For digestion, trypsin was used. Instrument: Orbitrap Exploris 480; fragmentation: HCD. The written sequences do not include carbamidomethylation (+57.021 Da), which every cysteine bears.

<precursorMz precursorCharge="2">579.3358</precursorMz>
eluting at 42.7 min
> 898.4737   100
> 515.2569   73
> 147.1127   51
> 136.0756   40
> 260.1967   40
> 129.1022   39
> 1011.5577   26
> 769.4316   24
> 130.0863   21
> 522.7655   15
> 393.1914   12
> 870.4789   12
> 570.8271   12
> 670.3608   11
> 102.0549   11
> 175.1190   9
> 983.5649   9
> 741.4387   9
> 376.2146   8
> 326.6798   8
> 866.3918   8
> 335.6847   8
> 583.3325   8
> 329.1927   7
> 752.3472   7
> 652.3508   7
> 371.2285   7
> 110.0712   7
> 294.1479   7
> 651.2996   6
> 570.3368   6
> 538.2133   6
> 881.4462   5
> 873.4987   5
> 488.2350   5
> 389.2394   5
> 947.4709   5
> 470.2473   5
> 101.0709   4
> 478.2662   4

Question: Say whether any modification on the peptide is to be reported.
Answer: The answer is no.

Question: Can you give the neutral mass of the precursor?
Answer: The calculation (m/z − 1.00728) × 2 returns 1156.657 Da.

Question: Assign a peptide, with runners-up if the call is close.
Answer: RANQISVEIK [99%]

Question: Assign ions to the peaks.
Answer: imm. Q at 101.0709 | imm. E at 102.0549 | y1-H2O at 129.1022 | y1-NH3 at 130.0863 | y1 at 147.1127 | y2 at 260.1967 | b6-H2O++ at 326.6798 | b6++ at 335.6847 | y3-H2O at 371.2285 | b7-H2O++ at 376.2146 | y3 at 389.2394 | b4 at 470.2473 | p-NH3++ at 570.8271 | b5 at 583.3325 | b6-H2O at 652.3508 | b6 at 670.3608 | a7 at 741.4387 | b7 at 769.4316 | a8 at 870.4789 | b8-NH3 at 881.4462 | b8 at 898.4737 | a9 at 983.5649 | b9 at 1011.5577

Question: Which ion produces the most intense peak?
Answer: Peak at m/z 898.4737, assigned b8: the first 8 residues (RANQISVE), charge 1+.

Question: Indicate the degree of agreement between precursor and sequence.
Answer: The calculated value is m/z 579.3355, and the resulting error is +0.5 ppm.

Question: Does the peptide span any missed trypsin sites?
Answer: Missed sites: 1, after R1.